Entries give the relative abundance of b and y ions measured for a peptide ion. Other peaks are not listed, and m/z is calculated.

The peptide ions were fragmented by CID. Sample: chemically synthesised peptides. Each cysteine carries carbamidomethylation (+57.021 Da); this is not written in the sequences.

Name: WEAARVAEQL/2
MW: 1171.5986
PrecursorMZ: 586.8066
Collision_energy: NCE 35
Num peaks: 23
260.160 11 y2
316.129 30 b2
357.190 1 b6²⁺
358.208 1 y6²⁺
387.166 9 b3
389.203 8 y3
392.709 1 b7²⁺
429.246 1 y8²⁺
457.230 6 b8²⁺
458.203 4 b4
460.240 5 y4
493.767 1 y9²⁺
521.259 100 b9²⁺
559.309 8 y5
614.305 10 b5
713.373 12 b6
715.410 10 y6
784.410 33 b7
786.447 13 y7
857.484 65 y8
913.453 34 b8
986.527 4 y9
1041.511 5 b9

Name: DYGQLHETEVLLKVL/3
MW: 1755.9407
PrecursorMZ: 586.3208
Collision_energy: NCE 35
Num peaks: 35
180.136 1 y3²⁺
231.170 5 y2
279.098 7 b2
293.220 2 y5²⁺
336.119 1 b3
357.664 7 b6²⁺
359.265 8 y3
407.276 2 y7²⁺
422.185 5 b7²⁺
464.178 16 b4
472.349 38 y4
472.709 38 b8²⁺
522.321 13 y9²⁺
537.230 26 b9²⁺
577.262 100 b5
586.765 1 b10²⁺
643.307 31 b11²⁺
647.392 6 y11²⁺
684.502 13 y6
699.849 18 b12²⁺
711.422 5 y12²⁺
714.321 10 b6
739.932 42 y13²⁺
763.896 38 b13²⁺
813.430 84 b14²⁺
813.544 84 y7
821.464 3 y14²⁺
843.363 3 b7
914.592 1 y8
944.411 6 b8
1043.635 2 y9
1073.453 6 b9
1172.522 3 b10
1285.606 1 b11
1398.690 1 b12

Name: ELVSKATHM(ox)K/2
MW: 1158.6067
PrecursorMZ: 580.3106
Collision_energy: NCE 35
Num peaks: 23
243.134 100 b2
279.168 1 b5²⁺
294.148 11 y2
302.150 2 y5²⁺
314.687 4 b6²⁺
365.211 3 b7²⁺
366.197 4 y6²⁺
409.713 5 y7²⁺
429.234 7 b4
431.207 30 y3
459.247 7 y8²⁺
515.789 19 y9²⁺
532.255 16 y4
557.329 55 b5
603.292 4 y5
628.366 4 b6
729.414 8 b7
731.387 17 y6
818.419 3 y7
866.473 12 b8
917.487 38 y8
1013.508 11 b9
1030.571 9 y9

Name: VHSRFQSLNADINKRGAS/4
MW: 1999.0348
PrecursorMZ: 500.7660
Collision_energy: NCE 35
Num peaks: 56
173.440 1 y5³⁺
177.087 1 y2
211.454 1 y6³⁺
234.108 1 y3
237.135 22 b2
240.638 1 b4²⁺
249.149 1 y7³⁺
252.470 1 b6³⁺
259.656 1 y5²⁺
287.491 1 y8³⁺
311.170 1 y9³⁺
314.172 1 b5²⁺
316.677 5 y6²⁺
324.167 1 b3
349.184 1 y10³⁺
373.219 100 y7²⁺
378.201 4 b6²⁺
380.868 1 b10³⁺
386.879 1 y11³⁺
390.210 3 y4
430.733 3 y8²⁺
456.905 2 b12³⁺
458.576 3 y13³⁺
466.251 10 y9²⁺
478.259 4 b8²⁺
480.268 2 b4
494.920 1 b13³⁺
507.599 1 y14³⁺
518.305 7 y5
523.273 8 y10²⁺
535.281 5 b9²⁺
559.632 7 y15³⁺
570.799 8 b10²⁺
579.815 7 y11²⁺
608.659 2 b16³⁺
623.331 14 y12²⁺
628.313 33 b11²⁺
632.338 26 b17³⁺
632.347 26 y6
634.329 17 y17³⁺
684.855 1 b12²⁺
687.360 1 y13²⁺
741.876 1 b13²⁺
745.432 2 y7
755.395 2 b6
760.894 2 y14²⁺
838.945 1 y15²⁺
842.427 1 b7
860.458 1 y8
882.461 1 y16²⁺
931.496 1 y9
955.511 1 b8
1045.538 1 y10
1140.591 1 b10
1158.623 1 y11
1245.655 1 y12

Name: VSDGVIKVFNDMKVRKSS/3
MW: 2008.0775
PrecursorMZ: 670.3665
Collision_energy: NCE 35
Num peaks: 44
239.143 1 y4²⁺
302.135 2 b3
321.177 1 y3
350.205 2 b7²⁺
352.724 3 y6²⁺
359.156 10 b4
418.245 53 y7²⁺
458.225 6 b5
473.274 2 b9²⁺
475.758 5 y8²⁺
477.278 8 y4
530.295 2 b10²⁺
532.779 5 y9²⁺
571.309 7 b6
576.346 23 y5
587.809 25 b11²⁺
606.314 24 y10²⁺
653.329 17 b12²⁺
655.848 15 y11²⁺
699.404 4 b7
704.441 14 y6
717.376 8 b13²⁺
719.895 33 y12²⁺
776.437 100 y13²⁺
798.472 3 b8
825.972 15 y14²⁺
835.482 10 y7
844.961 2 b15²⁺
854.482 43 y15²⁺
909.009 4 b16²⁺
911.996 77 y16²⁺
945.540 3 b9
950.509 28 y8
952.525 13 b17²⁺
955.512 53 y17²⁺
1059.583 1 b10
1064.552 3 y9
1174.610 15 b11
1211.620 3 y10
1305.651 1 b12
1310.688 1 y11
1433.746 1 b13
1438.783 1 y12
1532.814 1 b14

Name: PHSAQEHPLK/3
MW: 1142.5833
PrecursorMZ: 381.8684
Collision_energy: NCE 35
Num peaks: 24
147.113 10 y1
179.128 2 y3²⁺
197.098 3 b4²⁺
235.119 53 b2
247.658 14 y4²⁺
260.197 8 y2
261.127 5 b5²⁺
312.179 13 y5²⁺
322.151 4 b3
325.648 7 b6²⁺
357.250 34 y3
376.208 100 y6²⁺
394.178 15 b7²⁺
411.727 5 y7²⁺
442.704 14 b8²⁺
455.243 81 y8²⁺
494.309 14 y4
499.246 37 b9²⁺
523.773 48 y9²⁺
623.351 6 y5
650.289 4 b6
751.410 1 y6
787.348 1 b7
909.479 1 y8